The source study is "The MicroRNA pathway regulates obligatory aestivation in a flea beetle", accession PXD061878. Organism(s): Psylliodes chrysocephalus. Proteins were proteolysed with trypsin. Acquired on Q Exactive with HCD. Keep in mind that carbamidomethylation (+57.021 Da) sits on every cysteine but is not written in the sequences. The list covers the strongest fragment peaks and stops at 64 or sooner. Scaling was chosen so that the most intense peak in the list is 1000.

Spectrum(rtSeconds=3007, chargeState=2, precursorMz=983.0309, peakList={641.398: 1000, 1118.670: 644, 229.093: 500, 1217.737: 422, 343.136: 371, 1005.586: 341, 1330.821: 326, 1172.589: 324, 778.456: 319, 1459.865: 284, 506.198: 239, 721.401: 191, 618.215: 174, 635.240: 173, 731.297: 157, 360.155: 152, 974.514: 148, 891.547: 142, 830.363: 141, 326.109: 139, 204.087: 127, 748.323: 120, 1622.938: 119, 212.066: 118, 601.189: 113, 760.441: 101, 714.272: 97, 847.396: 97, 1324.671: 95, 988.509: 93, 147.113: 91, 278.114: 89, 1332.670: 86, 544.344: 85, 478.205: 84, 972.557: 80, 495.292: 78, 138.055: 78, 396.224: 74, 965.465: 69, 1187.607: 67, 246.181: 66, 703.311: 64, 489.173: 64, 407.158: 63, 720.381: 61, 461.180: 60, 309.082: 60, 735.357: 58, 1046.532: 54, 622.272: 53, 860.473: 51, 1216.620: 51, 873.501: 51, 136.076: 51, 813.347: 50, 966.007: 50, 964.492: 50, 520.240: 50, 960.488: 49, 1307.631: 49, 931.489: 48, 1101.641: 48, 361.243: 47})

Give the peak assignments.
y1 (147.113), y2 (246.181), y5 (544.344), y6 (641.398), y7 (778.456), y8 (891.547), y9 (1005.586), y10 (1118.670), y11 (1217.737), y12 (1330.821), y13 (1459.865), y14 (1622.938), b2 (229.093), b3 (343.136), b4 (506.198), b5 (635.240), b6 (748.323), b7 (847.396), b8 (960.488), b10 (1187.607), b11 (1324.671), y10-NH3 (1101.641), y15-NH3²⁺ (860.473), b2-NH3 (212.066), b3-NH3 (326.109), b4-NH3 (489.173), b5-NH3 (618.215), b6-NH3 (731.297), b7-NH3 (830.363), b11-NH3 (1307.631), a4 (478.205), precursor-NH3²⁺ (974.514), internal-NY (278.114), internal-PGQI (396.224), internal-NYE (407.158), internal-PGQIV (495.292), internal-NYEL (520.240), Y immonium (136.076)

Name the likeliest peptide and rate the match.
* NNNYELVLNIHPGQIVK 99%

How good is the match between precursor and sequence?
Calculation gives m/z 983.0313, hence an error of -0.4 ppm.

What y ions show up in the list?
y1, y2, y5, y6, y7, y8, y9, y10, y11, y12, y13 and y14.